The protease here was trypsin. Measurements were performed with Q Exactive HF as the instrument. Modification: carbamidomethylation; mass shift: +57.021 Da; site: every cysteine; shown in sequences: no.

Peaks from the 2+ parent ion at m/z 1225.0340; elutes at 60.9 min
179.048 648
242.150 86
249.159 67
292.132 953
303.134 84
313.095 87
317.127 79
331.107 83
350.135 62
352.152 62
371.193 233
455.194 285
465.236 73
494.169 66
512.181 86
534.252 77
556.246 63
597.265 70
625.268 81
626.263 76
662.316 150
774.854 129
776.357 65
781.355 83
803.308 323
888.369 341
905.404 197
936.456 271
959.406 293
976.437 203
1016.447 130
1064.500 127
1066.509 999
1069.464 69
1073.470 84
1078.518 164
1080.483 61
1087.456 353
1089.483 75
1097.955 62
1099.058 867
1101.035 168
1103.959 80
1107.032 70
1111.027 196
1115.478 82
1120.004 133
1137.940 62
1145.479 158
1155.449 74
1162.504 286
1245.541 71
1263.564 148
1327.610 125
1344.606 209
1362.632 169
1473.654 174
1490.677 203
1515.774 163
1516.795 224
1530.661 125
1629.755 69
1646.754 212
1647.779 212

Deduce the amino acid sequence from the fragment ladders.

Taking the precursor at m/z 1225.0340 with its charge of 2+, we get a neutral mass of 2448.053 Da.

y ladder, read from the C-terminal end, beginning with water plus a proton (19.018):
y1 179.048: +160.030 = C(+57.02)
y2 292.132: +113.084 = L/I
y3 455.194: +163.062 = Y
y4 556.246: +101.052 = T
y6 803.308: +247.062 = perhaps C(+57.02) + S (order unknown)
y ion 959.406: +156.098 = perhaps R, or G + V (order unknown)
y ion 1087.456: +128.050 = Q
y ion 1473.654: +386.198 = a stretch of undetermined residues
Subtract the last y ion from the whole peptide (MH+): 975.41 = a stretch of undetermined residues

b series read N-terminus first; origin at a proton (1.007):
b2 242.150: +241.143 = perhaps L/I + Q (order unknown)
b3 371.193: +129.043 = E
b4 534.252: +163.059 = Y
b5 662.316: +128.064 = Q
b6 776.357: +114.041 = N
b7 905.404: +129.047 = E
b8 976.437: +71.033 = A
b ion 1162.504: +186.067 = perhaps W, or A + D, or E + G (order unknown)
b ion 1263.564: +101.060 = T
b ion 1362.632: +99.068 = V
b ion 1490.677: +128.045 = Q
b ion 1646.754: +156.077 = perhaps G + V (order unknown)

That gives <gap 241.143>EYQNEA<gap 186.067>TVQ<gap 156.077><gap 247.062>TYLC; these steps do not settle the rest. Any L could be I.

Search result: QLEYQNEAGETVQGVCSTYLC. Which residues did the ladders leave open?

QL weighs 241.143, for the gap of 241.143.
GE weighs 186.064, for the gap of 186.067.
GV weighs 156.090, for the gap of 156.077.
C(cam)S weighs 247.063, for the gap of 247.062.
The peptide's calculated mass is 2448.057 Da.

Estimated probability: 99%
Annotated peaks: 292.132 y2, 179.048 y1, 1087.456 y9, 888.369 b7-NH3, 803.308 y6, 959.406 y8, 1162.504 b10, 455.194 y3, 371.193 b3, 1646.754 b15, 1344.606 b12-H2O, 1490.677 b13, 976.437 b8, 905.404 b7, 1473.654 y13, 1362.632 b12, 1145.479 b10-NH3, 662.316 b5, 1263.564 b11, 1016.447 b9-NH3, 1530.661 b14-NH3, 512.181 internal-CSTY, 242.150 b2, 625.268 y5-H2O, 317.127 internal-GVC, 534.252 b4, 465.236 internal-STYL, 1245.541 b11-H2O, 1629.755 b15-NH3, 1069.464 y9-H2O, 776.357 b6, 556.246 y4, 352.152 internal-STY